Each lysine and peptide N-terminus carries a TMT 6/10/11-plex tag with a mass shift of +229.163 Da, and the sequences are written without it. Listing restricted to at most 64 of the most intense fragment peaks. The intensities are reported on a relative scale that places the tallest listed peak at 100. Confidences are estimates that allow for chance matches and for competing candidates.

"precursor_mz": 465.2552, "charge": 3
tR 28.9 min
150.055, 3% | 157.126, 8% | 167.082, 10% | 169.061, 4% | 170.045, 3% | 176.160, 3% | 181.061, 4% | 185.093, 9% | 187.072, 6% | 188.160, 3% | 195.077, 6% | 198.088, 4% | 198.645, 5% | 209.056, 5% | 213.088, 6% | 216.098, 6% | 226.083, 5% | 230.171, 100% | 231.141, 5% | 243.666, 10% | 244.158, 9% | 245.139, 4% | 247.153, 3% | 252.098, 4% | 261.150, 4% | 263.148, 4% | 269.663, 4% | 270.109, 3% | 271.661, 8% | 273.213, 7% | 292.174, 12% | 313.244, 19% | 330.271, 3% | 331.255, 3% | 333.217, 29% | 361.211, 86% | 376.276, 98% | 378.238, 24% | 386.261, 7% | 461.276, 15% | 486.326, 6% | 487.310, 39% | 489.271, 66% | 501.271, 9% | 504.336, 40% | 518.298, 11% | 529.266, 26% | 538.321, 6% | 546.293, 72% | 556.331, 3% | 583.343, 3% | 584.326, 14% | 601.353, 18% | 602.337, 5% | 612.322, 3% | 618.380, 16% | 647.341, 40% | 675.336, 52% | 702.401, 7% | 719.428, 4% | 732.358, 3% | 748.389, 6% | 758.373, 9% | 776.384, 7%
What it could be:
1) MQGETNQK [99%]
Modifications: only the fixed ones
Elemental formula: C52[13C]8H102N14[15N]2O19S
Mass error: +0.1 ppm
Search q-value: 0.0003
Order not fixed by the main ion series: none
Interpreted peaks:
- y_1, 376.276
- y_2, 504.336
- y_3, 618.380
- y_4, 719.428
- b_1, 361.211
- b_2, 489.271
- b_3, 546.293
- b_4, 675.336
- b_5, 776.384
- y_2-H2O, 486.326
- y_2-NH3, 487.310
- y_2-NH3++, 244.158
- y_3-NH3, 601.353
- y_4-NH3, 702.401
- b_3-NH3, 529.266
- b_5-H2O, 758.373
- a_1, 333.217
- a_2, 461.276
- a_3, 518.298
- a_4, 647.341
- a_5, 748.389
- internal GE-H2O, 169.061
- internal GE, 187.072
- internal TN-H2O, 198.088
- internal TN, 216.098
- cleaved tag, 230.171

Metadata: Sample organism: Drosophila melanogaster. Sample conditions: run type: fraction series; strain: w1118; material: thorax (skeletal muscle), male; mixed conditions: age 1 week and 8 weeks; fraction: 13. The peptides result from digestion with trypsin. Acquired on Orbitrap Fusion with HCD.